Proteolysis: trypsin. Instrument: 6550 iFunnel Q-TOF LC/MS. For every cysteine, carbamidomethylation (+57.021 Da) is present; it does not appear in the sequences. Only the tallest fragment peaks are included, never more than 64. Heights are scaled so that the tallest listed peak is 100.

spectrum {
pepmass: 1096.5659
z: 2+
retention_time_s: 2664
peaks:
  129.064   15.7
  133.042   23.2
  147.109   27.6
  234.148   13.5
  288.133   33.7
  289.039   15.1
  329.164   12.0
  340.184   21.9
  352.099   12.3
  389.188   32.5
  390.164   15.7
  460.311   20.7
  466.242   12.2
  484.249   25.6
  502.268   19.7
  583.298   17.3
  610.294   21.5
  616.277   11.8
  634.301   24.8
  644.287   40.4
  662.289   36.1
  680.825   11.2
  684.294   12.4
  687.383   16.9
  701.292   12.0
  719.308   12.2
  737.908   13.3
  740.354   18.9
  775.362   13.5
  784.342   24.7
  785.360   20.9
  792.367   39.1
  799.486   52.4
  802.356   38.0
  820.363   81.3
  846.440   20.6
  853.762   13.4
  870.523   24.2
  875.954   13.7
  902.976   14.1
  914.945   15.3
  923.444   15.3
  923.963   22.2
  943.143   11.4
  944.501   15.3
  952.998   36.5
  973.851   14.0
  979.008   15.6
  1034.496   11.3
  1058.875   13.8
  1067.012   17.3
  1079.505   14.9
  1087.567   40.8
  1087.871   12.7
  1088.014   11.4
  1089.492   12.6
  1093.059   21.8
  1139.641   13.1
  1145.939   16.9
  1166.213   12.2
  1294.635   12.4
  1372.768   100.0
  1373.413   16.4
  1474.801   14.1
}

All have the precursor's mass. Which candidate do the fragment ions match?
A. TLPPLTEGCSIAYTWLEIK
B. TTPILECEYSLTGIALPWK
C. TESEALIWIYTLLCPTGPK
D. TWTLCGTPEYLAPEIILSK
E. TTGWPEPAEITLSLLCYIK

It is D, TWTLCGTPEYLAPEIILSK. Number of matched b and y ions: 0 for A, 0 for B, 0 for C, 12 for D and 1 for E.

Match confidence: 99%
Ion assignments:
y12 1372.768
b7 820.363
y7 799.486
parent-H2O^2 1087.567
b5-H2O 644.287
a7 792.367
b7-H2O 802.356
y17^2 952.998
b5 662.289
b2 288.133
b3 389.188
b4-H2O 484.249
a5 634.301
y8 870.523
C(cam) immonium 133.042
PEI internal 340.184
y4 460.311
b4 502.268
PEY internal 390.164
y17-NH3^2 944.501
y2 234.148
b6 719.308